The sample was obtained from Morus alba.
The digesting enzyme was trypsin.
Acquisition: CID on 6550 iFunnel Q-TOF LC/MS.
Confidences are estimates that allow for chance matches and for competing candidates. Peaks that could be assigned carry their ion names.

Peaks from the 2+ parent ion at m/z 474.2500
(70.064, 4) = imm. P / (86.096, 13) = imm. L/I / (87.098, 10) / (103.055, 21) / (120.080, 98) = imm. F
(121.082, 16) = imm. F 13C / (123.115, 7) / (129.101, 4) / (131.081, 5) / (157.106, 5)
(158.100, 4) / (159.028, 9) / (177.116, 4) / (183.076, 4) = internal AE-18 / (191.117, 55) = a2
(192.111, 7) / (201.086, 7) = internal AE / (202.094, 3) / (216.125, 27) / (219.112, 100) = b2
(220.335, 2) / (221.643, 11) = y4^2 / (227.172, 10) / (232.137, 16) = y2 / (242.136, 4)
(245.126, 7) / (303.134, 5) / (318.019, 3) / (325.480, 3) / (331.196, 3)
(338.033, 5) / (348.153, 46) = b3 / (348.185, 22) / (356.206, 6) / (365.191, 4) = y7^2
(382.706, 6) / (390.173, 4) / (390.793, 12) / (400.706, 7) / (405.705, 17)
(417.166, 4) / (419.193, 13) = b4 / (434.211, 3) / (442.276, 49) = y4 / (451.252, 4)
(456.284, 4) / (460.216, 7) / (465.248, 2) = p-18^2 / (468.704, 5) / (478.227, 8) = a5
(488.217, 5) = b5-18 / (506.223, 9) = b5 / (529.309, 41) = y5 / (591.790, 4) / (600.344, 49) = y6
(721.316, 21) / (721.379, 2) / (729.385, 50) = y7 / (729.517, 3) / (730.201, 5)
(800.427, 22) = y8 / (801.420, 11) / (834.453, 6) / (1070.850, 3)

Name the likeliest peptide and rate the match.
FAEASPLGR
Confidence in the match: 99%